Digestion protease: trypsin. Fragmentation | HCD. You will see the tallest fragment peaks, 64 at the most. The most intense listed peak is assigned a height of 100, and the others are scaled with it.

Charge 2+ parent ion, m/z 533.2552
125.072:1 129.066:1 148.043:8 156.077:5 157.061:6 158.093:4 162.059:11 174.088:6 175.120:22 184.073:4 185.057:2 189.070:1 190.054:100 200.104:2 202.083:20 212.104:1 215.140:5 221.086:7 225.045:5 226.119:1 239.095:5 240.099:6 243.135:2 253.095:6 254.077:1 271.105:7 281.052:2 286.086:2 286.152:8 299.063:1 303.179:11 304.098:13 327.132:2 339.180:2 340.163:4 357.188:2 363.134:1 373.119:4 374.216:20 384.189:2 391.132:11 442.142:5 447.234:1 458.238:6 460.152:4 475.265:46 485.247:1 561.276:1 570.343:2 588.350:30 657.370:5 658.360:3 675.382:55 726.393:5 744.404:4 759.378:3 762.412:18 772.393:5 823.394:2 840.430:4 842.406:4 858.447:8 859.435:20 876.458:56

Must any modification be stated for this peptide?
Yes, it is modified: acetylation on the N-terminus and oxidation on M1.

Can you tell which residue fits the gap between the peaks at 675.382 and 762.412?
The gap is 87.030, which matches serine (S), residue mass 87.032.

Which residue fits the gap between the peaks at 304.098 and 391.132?
Between the peaks lies a gap of 87.034, matching serine (S), for which the residue mass is 87.032.

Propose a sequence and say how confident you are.
[+42.0106]-M[+15.9949]NSSLTAQR
Probability: 99%

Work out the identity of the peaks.
y1	175.120
y2	303.179
y3	374.216
y4	475.265
y5	588.350
y6	675.382
y7	762.412
y8	876.458
b1	190.054
b2	304.098
b3	391.132
y1-NH3	158.093
y2-NH3	286.152
y3-NH3	357.188
y4-NH3	458.238
y5-H2O	570.343
y6-H2O	657.370
y6-NH3	658.360
y7-H2O	744.404
y8-H2O	858.447
y8-NH3	859.435
b2-CH4SO	240.099
b2-H2O	286.086
b3-CH4SO	327.132
b3-H2O	373.119
b4-H2O	460.152
a1	162.059
a3	363.134
internal NS-CO	174.088
internal NS-H2O	184.073
internal AQ	200.104
internal NS	202.083
internal LT	215.140

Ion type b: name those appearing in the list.
b1, b2 and b3.

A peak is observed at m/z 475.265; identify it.
At m/z 475.265 the ion is y4, which denotes the last 4 residues (TAQR), charge 1+.

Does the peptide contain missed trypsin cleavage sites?
Zero missed sites.